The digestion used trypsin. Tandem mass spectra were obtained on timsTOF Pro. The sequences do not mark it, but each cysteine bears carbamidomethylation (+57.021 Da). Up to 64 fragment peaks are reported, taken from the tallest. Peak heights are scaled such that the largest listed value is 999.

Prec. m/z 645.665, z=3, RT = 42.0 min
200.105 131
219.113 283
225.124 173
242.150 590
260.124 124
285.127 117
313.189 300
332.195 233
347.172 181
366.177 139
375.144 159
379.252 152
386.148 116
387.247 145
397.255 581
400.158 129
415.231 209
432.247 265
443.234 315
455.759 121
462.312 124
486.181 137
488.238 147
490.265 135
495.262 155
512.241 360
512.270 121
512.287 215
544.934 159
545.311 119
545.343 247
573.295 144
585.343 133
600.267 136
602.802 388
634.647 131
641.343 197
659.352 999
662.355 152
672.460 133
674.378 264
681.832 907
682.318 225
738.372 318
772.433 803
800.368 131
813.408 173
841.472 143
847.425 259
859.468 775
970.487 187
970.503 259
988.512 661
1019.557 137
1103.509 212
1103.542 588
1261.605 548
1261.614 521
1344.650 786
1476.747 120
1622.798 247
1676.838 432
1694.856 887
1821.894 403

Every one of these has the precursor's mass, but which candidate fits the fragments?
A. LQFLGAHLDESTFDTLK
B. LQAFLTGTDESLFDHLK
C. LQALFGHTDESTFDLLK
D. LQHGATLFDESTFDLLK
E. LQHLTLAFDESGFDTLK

B; LQAFLTGTDESLFDHLK.

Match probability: 0.99
Annotated peaks: 397.26: y3, 512.29: y4, 659.35: y5, 772.43: y6, 859.47: y7, 988.51: y8, 1103.54: y9, 602.80: y10^2, 1261.61: y11, 681.83: y12^2, 738.37: y13^2, 1622.80: y14, 847.43: y15^2, 1821.89: y16, 242.15: b2, 313.19: b3, 674.38: b6, 495.26: y4-17, 641.34: y5-18, 970.50: y8-18, 1344.65: y12-18, 1676.84: y15-17, 225.12: b2-17, 443.23: b4-17, 200.11: int(QA), 219.11: int(AF), 260.12: int(TGT), 332.20: int(AFL), 347.17: int(QAF), 366.18: int(DHL), 400.16: int(FDH)